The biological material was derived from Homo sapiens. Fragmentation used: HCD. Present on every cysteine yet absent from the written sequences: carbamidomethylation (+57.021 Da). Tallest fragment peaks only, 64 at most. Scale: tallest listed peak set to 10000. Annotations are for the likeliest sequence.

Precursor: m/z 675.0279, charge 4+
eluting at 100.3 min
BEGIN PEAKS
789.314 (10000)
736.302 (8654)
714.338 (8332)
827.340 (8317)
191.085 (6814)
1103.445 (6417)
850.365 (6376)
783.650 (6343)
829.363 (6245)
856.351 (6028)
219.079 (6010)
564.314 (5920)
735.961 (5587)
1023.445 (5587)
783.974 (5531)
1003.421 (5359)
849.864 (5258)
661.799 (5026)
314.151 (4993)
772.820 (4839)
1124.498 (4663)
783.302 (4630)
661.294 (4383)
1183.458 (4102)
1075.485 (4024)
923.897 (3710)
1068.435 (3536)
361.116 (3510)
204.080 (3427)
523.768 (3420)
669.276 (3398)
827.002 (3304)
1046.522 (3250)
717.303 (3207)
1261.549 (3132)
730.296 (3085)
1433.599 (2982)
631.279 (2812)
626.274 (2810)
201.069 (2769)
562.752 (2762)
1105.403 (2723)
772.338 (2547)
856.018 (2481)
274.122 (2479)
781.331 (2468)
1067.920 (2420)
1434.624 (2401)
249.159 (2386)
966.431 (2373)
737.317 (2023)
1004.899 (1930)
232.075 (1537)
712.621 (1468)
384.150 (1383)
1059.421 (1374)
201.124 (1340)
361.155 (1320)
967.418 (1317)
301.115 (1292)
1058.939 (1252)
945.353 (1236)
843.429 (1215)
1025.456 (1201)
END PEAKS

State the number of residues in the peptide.
Residues: 22.

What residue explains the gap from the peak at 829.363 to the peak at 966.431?
The peaks are 137.068 apart, matching histidine (H) with residue mass 137.059.

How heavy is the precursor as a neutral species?
2696.082 Da. Working: subtract the proton mass 1.00728 from the m/z, then multiply by 4.

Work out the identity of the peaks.
y5+ = 714.338, y6+ +D = 829.363, y7+ +H = 966.431, y8+ +G = 1023.445, y9+ +T = 1124.498, y9++ = 562.752, y10+ +H = 1261.549, y10++ = 631.279, y12+ +GD = 1433.599, y12++ = 717.303, y13++ +Q = 781.331, y14++ +H = 849.864, y16++ +CF = 1003.421, y16+++ = 669.276, y17++ +E = 1067.920, y18++ +A = 1103.445, y18+++ = 735.961, y19++ +C = 1183.458, y19+++ = 789.314, y20+++ +L = 827.002, y21+++ +S = 856.018, b2+ +MS = 219.079, y13-H2O++ = 772.338, y13-NH3++ = 772.820, y17-H2O++ = 1058.939, y17-NH3++ = 1059.421, b2-H2O+ = 201.069, b3-H2O+ = 314.151, a2+ = 191.085, int. SL = 201.124, int. CA-CO = 204.080, int. CA = 232.075, int. LC = 274.122, int. QGD = 301.115, int. CAE = 361.116, int. SLC = 361.155, y18+++ isotope = 736.302, y20+++ isotope = 827.340, y14++ isotope = 850.365, y21+++ isotope = 856.351

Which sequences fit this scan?
MSLCAECFHQGDHTGHDFNMFR [almost certain]

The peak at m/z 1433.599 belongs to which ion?
m/z 1433.599 represents y12+, namely the last 12 residues (GDHTGHDFNMFR), charge 1+.

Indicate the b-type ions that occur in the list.
b2.

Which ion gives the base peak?
mz=789.314; ion=y19+++; description=the last 19 residues (CAECFHQGDHTGHDFNMFR), charge 3+